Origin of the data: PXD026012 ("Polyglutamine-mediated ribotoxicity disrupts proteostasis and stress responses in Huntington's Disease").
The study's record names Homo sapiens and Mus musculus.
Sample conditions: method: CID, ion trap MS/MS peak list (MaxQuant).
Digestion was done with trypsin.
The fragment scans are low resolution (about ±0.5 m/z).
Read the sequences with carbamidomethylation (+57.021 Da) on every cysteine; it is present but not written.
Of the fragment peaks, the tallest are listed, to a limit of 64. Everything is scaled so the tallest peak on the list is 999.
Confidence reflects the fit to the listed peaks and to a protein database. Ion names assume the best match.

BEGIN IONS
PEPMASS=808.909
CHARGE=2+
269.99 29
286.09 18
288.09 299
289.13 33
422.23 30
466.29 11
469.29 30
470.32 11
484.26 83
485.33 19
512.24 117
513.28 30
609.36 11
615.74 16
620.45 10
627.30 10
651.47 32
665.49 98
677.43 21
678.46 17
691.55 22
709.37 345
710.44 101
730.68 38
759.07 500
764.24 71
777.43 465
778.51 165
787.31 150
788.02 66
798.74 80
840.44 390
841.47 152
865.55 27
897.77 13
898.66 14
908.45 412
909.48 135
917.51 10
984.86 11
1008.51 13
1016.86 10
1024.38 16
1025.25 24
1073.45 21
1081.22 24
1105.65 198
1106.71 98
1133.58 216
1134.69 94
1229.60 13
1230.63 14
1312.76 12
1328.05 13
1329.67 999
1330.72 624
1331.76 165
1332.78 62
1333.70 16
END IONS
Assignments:
288.09  y3 +PTA
484.26  y5 +PV
709.37  y7 +PQ
840.44  y8 +M
1105.65  y11 +PPA
730.68  y14²⁺ +KPE
759.07  y15²⁺ +G
512.24  b5
777.43  b8 +PPA
908.45  b9 +M
1133.58  b11 +PQ
1230.63  b12 +P
1329.67  b13 +V
665.49  b13²⁺
485.33  y5 iso1
513.28  b5 iso1
710.44  y7 iso1
778.51  b8 iso1
841.47  y8 iso1
909.48  b9 iso1
1106.71  y11 iso1
1134.69  b11 iso1
1330.72  b13 iso1
Likeliest peptide: [Carbamyl]-GGKPEPPAMPQPVPTA - 80%; or GGK[Carbamyl]PEPPAMPQPVPTA - 5%
The peaks do not settle the modification site.